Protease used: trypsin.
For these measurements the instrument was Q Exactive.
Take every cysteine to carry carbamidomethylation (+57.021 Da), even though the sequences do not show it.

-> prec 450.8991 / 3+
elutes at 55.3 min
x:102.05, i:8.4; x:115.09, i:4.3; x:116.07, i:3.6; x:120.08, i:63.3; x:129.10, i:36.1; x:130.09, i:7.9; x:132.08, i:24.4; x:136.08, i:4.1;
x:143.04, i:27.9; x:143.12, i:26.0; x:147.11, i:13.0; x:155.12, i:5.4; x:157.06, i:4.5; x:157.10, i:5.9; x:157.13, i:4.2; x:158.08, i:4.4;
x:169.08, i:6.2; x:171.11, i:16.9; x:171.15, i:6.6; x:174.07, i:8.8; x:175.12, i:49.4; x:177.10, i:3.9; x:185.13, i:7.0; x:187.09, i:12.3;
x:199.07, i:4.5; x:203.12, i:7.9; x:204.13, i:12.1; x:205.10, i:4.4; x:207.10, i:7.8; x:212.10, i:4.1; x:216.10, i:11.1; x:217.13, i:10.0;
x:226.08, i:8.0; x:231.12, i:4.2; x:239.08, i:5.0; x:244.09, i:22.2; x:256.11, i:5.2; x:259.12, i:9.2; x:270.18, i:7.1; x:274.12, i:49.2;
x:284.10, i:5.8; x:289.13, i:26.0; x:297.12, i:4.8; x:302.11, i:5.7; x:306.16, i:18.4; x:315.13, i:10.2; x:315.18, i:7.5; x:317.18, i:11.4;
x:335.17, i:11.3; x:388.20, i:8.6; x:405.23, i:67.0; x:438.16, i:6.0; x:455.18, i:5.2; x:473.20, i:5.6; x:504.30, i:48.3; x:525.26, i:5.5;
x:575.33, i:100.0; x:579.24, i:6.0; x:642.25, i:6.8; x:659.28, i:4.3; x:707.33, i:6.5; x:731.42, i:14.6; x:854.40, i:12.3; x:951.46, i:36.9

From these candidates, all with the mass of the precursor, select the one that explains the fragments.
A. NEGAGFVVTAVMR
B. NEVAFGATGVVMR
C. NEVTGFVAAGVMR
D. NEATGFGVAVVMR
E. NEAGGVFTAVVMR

Candidate D, NEATGFGVAVVMR. Ion types: b and y; matched: 5 for A, 6 for B, 5 for C, 10 for D and 8 for E.

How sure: 99%
Marked peaks:
102.05,E immonium
120.08,F immonium
129.10,GV-CO internal
143.12,VA-CO internal
157.10,GV internal
171.11,VA internal
175.12,y1
177.10,GF-CO internal
203.12,y3^2+
205.10,GF internal
216.10,a2
226.08,b2-H2O
231.12,VM internal
244.09,b2
270.18,VAV internal
289.13,y2-NH3
297.12,b3-H2O
306.16,y2
315.13,b3
388.20,y3-NH3
405.23,y3
455.18,b5-H2O
473.20,b5
504.30,y4
575.33,y5
659.28,b7-H2O
731.42,y7
Probably co-isolated: DWPPFKEDMGK (3+, m/z 450.54): y1 147.11, y2 204.13, b2 302.11, y3 335.17, y5 579.24, y6 707.33, y7 854.40, y8 951.46